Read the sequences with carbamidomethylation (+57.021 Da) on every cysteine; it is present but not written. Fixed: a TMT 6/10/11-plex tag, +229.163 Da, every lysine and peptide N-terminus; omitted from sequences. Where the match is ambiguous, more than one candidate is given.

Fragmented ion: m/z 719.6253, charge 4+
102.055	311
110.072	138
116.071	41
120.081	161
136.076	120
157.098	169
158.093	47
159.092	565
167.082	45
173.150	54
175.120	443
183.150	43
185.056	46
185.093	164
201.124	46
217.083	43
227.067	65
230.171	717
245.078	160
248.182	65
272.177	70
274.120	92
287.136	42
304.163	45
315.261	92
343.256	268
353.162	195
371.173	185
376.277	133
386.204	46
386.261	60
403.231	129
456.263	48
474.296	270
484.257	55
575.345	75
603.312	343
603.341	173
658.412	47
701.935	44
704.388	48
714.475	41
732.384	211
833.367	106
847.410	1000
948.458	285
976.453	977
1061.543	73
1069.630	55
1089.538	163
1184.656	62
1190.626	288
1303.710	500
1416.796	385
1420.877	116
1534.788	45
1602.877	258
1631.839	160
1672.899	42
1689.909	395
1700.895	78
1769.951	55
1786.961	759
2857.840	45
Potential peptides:
1) LMEEDELPSWIIKDDAEVER 99%
Modified residues: only the fixed ones | Precursor error: -0.2 ppm | Order taken from the database: A16-E17
Assignments:
- 847.410: b5
- 976.453: b6
- 1786.961: y13
- 230.171: intact tag
- 159.092: immonium W
- 1303.710: y9
- 175.120: y1
- 1689.909: y12
- 1416.796: y10
- 603.312: y5
- 102.055: immonium E
- 1190.626: y8
- 948.458: a6
- 474.296: b2
- 343.256: b1
- 1602.877: y11
- 732.384: b4
- 353.162: internal PSW-H2O
- 371.173: internal PSW
- 603.341: b3
- 157.098: internal PS-CO
- 185.093: internal PS
- 1089.538: b7
- 245.078: internal ED
- 403.231: y3
- 833.367: y7
- 315.261: a1
- 274.120: internal SW
- 575.345: a3
- 1061.543: a7
- 227.067: internal ED-H2O
- 484.257: internal LPSW
- 704.388: a4
- 158.093: y1-NH3
- 386.204: y3-NH3
- 167.082: internal PS-H2O
- 304.163: y2
- 217.083: internal ED-CO
- 287.136: y2-NH3

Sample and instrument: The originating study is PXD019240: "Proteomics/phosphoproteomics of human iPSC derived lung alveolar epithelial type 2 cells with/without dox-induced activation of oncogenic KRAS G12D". The sample was obtained from Homo sapiens. Recorded for this sample: strain: iPSC line with NKX2-1 GFP and SFTPC tdTomato reporters; material: iPSC-derived alveolar epithelial type 2 cells; genotype: doxycycline-inducible KRAS G12D in AAVS1; extract: whole proteome; tmt mix: doxycycline vs vehicle. Proteolytic enzyme: trypsin. Measured on Q Exactive HF-X. These are deconvoluted peaks, so an ion of higher charge, the precursor included, can appear at its 1+ m/z.